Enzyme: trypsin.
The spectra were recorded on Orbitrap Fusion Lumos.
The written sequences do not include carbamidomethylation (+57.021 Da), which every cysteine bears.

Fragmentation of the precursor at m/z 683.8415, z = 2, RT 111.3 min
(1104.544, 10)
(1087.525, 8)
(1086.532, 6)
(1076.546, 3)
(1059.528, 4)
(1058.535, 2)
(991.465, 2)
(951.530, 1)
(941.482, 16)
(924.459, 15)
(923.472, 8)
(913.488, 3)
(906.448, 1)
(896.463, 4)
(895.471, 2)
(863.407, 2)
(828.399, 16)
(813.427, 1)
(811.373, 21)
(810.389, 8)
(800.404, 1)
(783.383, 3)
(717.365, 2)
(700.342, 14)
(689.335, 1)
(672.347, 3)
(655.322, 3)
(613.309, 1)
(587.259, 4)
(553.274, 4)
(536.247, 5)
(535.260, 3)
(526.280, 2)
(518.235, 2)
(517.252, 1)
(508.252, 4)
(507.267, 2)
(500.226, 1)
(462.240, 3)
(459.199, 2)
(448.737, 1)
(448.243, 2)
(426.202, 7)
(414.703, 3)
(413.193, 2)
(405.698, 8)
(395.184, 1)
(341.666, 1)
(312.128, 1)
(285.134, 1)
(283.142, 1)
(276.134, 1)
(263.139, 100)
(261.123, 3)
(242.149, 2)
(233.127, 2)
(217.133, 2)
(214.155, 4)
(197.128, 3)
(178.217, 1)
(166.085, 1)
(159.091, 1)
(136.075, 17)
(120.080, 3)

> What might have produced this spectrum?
{"QLSSHFQIYPF": 0.99}

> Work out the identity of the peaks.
[(120.08, "F immonium"), (136.08, "Y immonium"), (166.09, "y1"), (214.16, "a2"), (233.13, "YP-CO internal"), (242.15, "b2"), (261.12, "YP internal"), (263.14, "y2"), (276.13, "FQ internal"), (285.13, "HF internal"), (312.13, "SSH internal"), (341.67, "b6-H2O++"), (405.70, "b7-H2O++"), (413.19, "HFQ internal"), (414.70, "b7++"), (426.20, "y3"), (459.20, "SSHF internal"), (462.24, "b8-H2O++"), (500.23, "SHFQ internal"), (526.28, "HFQI internal"), (535.26, "b5-H2O"), (536.25, "b5-NH3"), (553.27, "b5"), (672.35, "a6"), (700.34, "b6"), (800.40, "a7"), (810.39, "b7-H2O"), (811.37, "b7-NH3"), (828.40, "b7"), (913.49, "a8"), (923.47, "b8-H2O"), (924.46, "b8-NH3"), (941.48, "b8"), (1076.55, "a9"), (1086.53, "b9-H2O"), (1087.53, "b9-NH3"), (1104.54, "b9")]

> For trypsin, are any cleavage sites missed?
No missed sites.

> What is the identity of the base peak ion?
The m/z 263.139 peak is y2, meaning the last 2 residues (PF), charge 1+.

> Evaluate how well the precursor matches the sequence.
Calculated m/z 683.8431 implies an error of -2.4 ppm.

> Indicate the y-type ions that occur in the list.
y1, y2 and y3.